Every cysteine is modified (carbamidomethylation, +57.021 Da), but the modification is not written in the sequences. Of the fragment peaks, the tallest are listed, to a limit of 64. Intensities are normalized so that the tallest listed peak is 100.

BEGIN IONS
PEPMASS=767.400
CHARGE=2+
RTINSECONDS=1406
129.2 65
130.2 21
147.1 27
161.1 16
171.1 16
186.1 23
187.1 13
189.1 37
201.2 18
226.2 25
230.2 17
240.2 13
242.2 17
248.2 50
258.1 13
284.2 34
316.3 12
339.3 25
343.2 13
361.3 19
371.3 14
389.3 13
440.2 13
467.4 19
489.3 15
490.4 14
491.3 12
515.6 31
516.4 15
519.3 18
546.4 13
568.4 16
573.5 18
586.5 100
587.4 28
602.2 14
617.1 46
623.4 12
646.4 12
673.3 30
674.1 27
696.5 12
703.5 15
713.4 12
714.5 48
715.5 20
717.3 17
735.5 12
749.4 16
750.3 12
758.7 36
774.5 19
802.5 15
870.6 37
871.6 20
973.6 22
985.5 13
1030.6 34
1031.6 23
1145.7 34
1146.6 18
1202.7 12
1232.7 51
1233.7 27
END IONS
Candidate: TSLSDCGVKPQITK (99%)
PTMs: only the fixed ones; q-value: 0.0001; Source protein: Sushi, von Willebrand factor type A, EGF and pentraxin domain-containing protein 1-like (A0A913XCR5); Taxon: Exaiptasia diaphana; Residues the ladder does not order: T1-S2, G7-V8
Ions assigned: y1 = 147.1; y2 = 248.2; y3 = 361.3; y4 = 489.3; y5 = 586.5; y6 = 714.5; y8 = 870.6; y9 = 1030.6; y9++ = 515.6; y10 = 1145.7; y10++ = 573.5; y11 = 1232.7; y11++ = 617.1; y12++ = 673.3; b2 = 189.1; b4 = 389.3; y1-H2O = 129.2; y2-H2O = 230.2; y3-H2O = 343.2; y5-H2O = 568.4; y6-H2O = 696.5; b2-H2O = 171.1; b3-H2O = 284.2; b4-H2O = 371.3; b6-H2O = 646.4; b8-H2O = 802.5; a2 = 161.1; precursor-H2O++ = 758.7; y5 M+1 = 587.4; y6 M+1 = 715.5; y8 M+1 = 871.6; y9 M+1 = 1031.6; y10 M+1 = 1146.6; y11 M+1 = 1233.7

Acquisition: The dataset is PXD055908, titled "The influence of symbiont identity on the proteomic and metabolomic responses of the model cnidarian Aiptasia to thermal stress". The material is from Exaiptasia diaphana. Digestion protease: trypsin. Instrument used: Orbitrap Fusion Lumos. Fragmentation used: HCD. Fragment m/z values are accurate only to about 0.5.